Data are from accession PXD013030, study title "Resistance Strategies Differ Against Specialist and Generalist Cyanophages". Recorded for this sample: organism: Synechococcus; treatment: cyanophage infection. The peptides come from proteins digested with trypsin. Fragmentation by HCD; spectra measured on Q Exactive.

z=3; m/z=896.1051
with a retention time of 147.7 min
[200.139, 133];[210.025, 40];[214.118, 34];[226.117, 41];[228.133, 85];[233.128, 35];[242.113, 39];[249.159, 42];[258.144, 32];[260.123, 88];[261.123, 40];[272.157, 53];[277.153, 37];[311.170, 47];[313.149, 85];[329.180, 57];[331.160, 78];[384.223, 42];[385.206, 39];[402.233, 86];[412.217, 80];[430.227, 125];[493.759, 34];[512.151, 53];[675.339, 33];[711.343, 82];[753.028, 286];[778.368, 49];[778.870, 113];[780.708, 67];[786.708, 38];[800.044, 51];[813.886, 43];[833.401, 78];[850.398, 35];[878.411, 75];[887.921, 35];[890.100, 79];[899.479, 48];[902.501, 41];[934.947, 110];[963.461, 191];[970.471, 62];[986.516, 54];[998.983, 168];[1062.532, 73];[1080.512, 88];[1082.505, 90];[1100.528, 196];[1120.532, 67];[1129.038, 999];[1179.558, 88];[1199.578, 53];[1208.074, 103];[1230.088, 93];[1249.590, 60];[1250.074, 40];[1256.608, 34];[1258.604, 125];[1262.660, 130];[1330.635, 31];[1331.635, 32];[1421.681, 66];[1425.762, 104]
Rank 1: AVTGTPYAGLENAGQH(cam)C(cam)GTSAVQAIR, moderate, 70%; or another sequence or form, very low, 30%
Neutral mass: 2685.293 Da
Fragment ions:
y21++: 1129.038
y18++: 963.461
y19++: 998.983
internal VQ-CO: 200.139
b5: 430.227
y24++: 1258.604
y17++: 934.947
y23++: 1208.074
internal TGT: 260.123
y20++: 1080.512
y22++: 1179.558
a5: 402.233
internal VQ: 228.133
b5-H2O: 412.217
precursor-H2O+++: 890.100
y16++: 878.411
y10: 1062.532
y21-NH3++: 1120.532
y24-H2O++: 1249.590
b4: 329.180
b3: 272.157
b4-H2O: 311.170
y15++: 813.886
y9: 902.501
internal PY: 261.123
y24-NH3++: 1250.074
internal TGT-H2O: 242.113
internal PY-CO: 233.128
y11: 1256.608
internal VTG: 258.144